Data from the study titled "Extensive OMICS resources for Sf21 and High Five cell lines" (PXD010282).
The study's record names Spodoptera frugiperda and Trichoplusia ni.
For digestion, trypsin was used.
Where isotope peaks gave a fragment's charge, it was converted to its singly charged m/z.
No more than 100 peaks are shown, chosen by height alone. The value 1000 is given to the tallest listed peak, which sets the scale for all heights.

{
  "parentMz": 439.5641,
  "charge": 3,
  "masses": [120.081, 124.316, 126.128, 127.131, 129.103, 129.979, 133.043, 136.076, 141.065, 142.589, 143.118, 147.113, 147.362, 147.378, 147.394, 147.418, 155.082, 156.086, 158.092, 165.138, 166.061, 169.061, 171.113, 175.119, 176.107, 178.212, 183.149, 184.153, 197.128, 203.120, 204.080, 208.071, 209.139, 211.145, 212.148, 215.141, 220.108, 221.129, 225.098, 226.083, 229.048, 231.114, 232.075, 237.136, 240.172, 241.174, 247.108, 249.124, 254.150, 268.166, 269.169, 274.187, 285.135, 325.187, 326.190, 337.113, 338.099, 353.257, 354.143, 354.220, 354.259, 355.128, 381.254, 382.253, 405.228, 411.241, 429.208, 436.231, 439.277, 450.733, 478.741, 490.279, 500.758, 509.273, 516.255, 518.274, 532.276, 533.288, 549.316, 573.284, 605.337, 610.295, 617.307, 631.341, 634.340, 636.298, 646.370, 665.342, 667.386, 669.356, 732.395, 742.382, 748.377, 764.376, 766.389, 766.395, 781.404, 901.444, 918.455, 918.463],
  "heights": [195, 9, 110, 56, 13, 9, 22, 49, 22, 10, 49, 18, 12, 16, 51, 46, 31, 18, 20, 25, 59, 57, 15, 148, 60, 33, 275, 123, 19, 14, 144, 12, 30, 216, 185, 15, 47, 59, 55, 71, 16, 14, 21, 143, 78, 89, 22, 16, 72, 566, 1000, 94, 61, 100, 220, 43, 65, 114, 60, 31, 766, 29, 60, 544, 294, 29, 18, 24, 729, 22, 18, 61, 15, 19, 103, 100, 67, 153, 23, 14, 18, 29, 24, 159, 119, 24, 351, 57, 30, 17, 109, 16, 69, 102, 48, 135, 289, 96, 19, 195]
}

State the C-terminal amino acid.
Arginine, written R.

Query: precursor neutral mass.
Using (m/z − 1.00728) × 3, the mass is 1315.670 Da.

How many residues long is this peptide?
A total of 11 residues.

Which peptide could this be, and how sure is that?
EGIVHFTQMVR (99%)

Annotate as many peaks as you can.
immonium F	120.081
y1-17	158.092
b2-18	169.061
y1	175.119
y3^2	203.120
y2	274.187
y3	405.228
y7-18^2	450.733
y8-17^2	500.758
y8^2	509.273
b5-18	518.274
y4	533.288
y5-17	617.307
y5	634.340
b6-18	665.342
y6-17	764.376
b7-18	766.389
y6	781.404
y7-17	901.444
y7	918.463

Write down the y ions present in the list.
y1, y2, y3, y4, y5, y6, y7 and y8.

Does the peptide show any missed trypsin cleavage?
Count: 0.

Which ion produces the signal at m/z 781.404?
m/z 781.404 corresponds to y6, i.e. the last 6 residues (FTQMVR), charge 1+.

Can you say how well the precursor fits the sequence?
We calculate m/z 439.5642, so the error is -0.2 ppm.